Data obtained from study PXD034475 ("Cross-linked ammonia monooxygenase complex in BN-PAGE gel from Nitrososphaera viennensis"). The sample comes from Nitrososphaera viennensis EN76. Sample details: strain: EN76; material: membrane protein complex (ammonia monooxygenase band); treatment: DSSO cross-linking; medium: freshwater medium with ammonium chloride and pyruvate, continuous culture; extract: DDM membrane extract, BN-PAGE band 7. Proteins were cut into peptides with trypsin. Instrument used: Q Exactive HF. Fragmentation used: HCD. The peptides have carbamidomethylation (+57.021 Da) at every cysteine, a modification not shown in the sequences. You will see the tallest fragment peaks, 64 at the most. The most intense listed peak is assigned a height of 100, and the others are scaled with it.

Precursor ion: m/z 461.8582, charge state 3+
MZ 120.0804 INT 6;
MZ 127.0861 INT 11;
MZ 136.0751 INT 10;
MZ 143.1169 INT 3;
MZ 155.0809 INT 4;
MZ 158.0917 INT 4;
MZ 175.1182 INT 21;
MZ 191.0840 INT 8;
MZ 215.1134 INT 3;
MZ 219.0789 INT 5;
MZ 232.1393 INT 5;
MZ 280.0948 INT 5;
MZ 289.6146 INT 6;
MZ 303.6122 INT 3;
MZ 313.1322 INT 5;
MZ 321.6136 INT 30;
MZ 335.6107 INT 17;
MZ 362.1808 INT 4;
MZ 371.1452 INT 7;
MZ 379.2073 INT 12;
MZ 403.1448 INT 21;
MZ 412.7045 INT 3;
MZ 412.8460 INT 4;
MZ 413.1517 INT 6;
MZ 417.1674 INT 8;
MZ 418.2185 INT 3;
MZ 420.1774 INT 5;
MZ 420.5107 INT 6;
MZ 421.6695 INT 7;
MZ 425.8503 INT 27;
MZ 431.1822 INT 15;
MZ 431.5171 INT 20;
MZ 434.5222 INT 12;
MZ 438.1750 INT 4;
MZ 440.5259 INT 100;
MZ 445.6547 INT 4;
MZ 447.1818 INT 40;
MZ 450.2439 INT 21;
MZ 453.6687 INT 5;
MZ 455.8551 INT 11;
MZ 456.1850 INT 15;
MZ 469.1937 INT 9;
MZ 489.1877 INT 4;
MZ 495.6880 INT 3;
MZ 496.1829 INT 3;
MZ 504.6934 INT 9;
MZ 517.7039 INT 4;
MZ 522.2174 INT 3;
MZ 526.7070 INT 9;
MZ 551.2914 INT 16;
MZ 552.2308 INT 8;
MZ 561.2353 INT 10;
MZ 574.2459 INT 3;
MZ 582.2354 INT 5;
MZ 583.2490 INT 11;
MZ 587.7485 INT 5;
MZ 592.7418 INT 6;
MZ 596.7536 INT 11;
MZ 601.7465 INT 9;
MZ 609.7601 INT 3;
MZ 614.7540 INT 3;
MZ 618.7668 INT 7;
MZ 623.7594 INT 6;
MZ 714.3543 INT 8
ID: M[Oxidation]ALDGQYTAFGR with a calcium ion in place of two protons (+37.947 Da) (unlocalised)
Certainty: 90%
Next best: nothing close
From protein: dolichyl-phosphooligosaccharide-protein glycotransferase (NVIE_025270, A0A060HUN4)
Residues: 867-878
Organism: Nitrososphaera viennensis
Peak assignments: [(120.0804, "immonium F"), (136.0751, "immonium Y"), (155.0809, "b2-CH4SO"), (158.0917, "y1-NH3"), (175.1182, "y1"), (191.0840, "a2"), (215.1134, "y2-NH3"), (219.0789, "b2"), (232.1393, "y2"), (362.1808, "y3-NH3"), (379.2073, "y3"), (412.7045, "y7-H2O^2"), (412.8460, "y11^3"), (440.5259, "prec-CH4SO^3"), (450.2439, "y4"), (455.8551, "prec-H2O^3"), (456.1850, "prec-NH3^3"), (517.7039, "y9-H2O^2"), (526.7070, "y9^2"), (551.2914, "y5"), (574.2459, "y10-H2O^2"), (583.2490, "y10^2"), (609.7601, "y11-H2O^2"), (618.7668, "y11^2"), (714.3543, "y6")]